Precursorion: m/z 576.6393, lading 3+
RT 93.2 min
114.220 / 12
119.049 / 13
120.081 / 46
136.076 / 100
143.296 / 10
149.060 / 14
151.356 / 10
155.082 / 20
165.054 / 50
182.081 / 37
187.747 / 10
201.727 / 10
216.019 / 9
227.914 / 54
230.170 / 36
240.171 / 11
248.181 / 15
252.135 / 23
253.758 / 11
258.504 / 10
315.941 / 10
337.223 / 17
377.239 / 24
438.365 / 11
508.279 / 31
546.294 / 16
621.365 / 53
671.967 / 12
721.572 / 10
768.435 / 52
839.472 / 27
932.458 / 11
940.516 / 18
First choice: [TMT6plex]-FMLFATQNPPGLY
Estimated probability: 99%
Monoisotopic mass: 1726.8956 Da
Error: +0.3 ppm
Bonds covered: 8 of 12
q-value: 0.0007
Organism: Homo sapiens
Observed mass: 1726.896 Da
Residues the ladder does not order: Q7-N8, P9-L12
Annotated peaks: 120.081: imm(F); 136.076: imm(Y); 155.082: int PG; 182.081: y1; 230.170: tag ion; 252.135: int PPG; 377.239: b1; 508.279: b2; 546.294: y5; 621.365: b3; 768.435: b4; 839.472: b5; 940.516: b6

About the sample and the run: The sample was obtained from Homo sapiens. The sample: strain: HEK293; material: cell lysate; treatment: anti-myc co-immunoprecipitation (PMP22 bait); extract: anti-myc immunoprecipitate; method: TMT 6-plex, MudPIT LC-MS/MS. Enzyme used for proteolysis: trypsin. The spectra were recorded with HCD fragmentation.